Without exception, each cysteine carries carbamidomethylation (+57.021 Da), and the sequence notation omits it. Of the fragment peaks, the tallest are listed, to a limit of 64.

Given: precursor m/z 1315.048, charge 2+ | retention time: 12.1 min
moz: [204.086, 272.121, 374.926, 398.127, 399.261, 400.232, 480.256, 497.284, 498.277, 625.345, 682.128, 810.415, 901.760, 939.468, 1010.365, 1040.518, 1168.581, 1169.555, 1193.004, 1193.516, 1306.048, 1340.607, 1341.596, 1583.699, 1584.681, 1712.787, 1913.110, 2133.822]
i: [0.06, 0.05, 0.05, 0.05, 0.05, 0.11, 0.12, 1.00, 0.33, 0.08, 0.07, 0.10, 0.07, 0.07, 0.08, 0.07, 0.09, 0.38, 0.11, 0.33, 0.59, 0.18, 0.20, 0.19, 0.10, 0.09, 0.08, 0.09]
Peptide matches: {"EDGNEEDKENQGDETQ(deam)GQQPPQR": "medium", "EDGNEEDKENQGDETQGQ(deam)QPPQR": "very low"}
These differ only in where the modification sits.
Species: Homo sapiens
Neutral mass: 2628.081 Da
Matched peaks for the leading candidate: 497.284 is y_4; 1306.048 is precursor-H2O++; 1169.555 is y_10; 1341.596 is y_12; 1583.699 is y_14; 480.256 is y_4-NH3; 1193.004 is y_21++; 400.232 is y_3; 810.415 is y_7; 625.345 is y_5; 939.468 is y_8; 1040.518 is y_9; 398.127 is b_4-H2O

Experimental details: The biological material was derived from Homo sapiens. Recorded for this sample: method: SILAC-SPROX, Q Exactive; silac mixed cell lines: MCF-7 and MDA-MB-231. Proteins were cut into peptides with trypsin. Fragmentation type: HCD.